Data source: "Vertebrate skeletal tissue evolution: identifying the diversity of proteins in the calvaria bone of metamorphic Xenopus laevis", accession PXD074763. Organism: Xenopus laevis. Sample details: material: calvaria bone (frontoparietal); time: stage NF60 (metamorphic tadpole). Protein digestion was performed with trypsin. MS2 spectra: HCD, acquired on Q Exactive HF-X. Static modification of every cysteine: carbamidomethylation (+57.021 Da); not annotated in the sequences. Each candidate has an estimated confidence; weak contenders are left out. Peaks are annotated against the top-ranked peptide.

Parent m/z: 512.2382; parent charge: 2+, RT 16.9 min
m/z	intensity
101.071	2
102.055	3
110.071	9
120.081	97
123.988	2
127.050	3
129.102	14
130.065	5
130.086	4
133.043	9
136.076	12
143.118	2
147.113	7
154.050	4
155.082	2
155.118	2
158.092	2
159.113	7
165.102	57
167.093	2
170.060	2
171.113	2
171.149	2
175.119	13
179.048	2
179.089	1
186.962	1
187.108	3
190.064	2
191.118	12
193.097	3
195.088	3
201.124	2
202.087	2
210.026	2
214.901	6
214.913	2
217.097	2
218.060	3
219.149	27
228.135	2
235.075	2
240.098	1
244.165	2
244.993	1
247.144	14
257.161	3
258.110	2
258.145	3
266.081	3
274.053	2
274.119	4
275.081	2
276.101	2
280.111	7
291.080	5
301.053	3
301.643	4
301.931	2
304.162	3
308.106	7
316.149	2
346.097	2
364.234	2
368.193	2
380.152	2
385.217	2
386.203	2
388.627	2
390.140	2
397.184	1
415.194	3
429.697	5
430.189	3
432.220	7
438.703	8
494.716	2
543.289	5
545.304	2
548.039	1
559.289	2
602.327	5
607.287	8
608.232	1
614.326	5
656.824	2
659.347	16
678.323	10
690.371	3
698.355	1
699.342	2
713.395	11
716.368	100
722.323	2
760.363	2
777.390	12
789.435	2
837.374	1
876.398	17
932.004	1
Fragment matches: y1 at 175.119; y2 at 304.162; y3 at 432.220; y4 at 545.304; y5 at 602.327; y6 at 659.347; y7 at 716.368; y8 at 876.398; y8++ at 438.703; b2 at 308.106; y1-NH3 at 158.092; y3-NH3 at 415.194; y7-H2O at 698.355; y7-NH3 at 699.342; y8-H2O++ at 429.697; y8-NH3++ at 430.189; a2 at 280.111; int GI-CO at 143.118; int GI at 171.113; int CG-CO at 190.064; int CG at 218.060; int GGI at 228.135; int QE-H2O at 240.098; int QE at 258.110; int CGG at 275.081; immonium Q at 101.071; immonium E at 102.055; immonium F at 120.081; immonium C(cam) at 133.043
ID: FCGGGIQER
Confidence: 99%
Theoretical neutral mass: 1022.4604 Da | Precursor mass error: +1.4 ppm | Explained intensity: 49% | Precursor neutral mass: 1022.462 Da | Order not fixed by the main ion series: none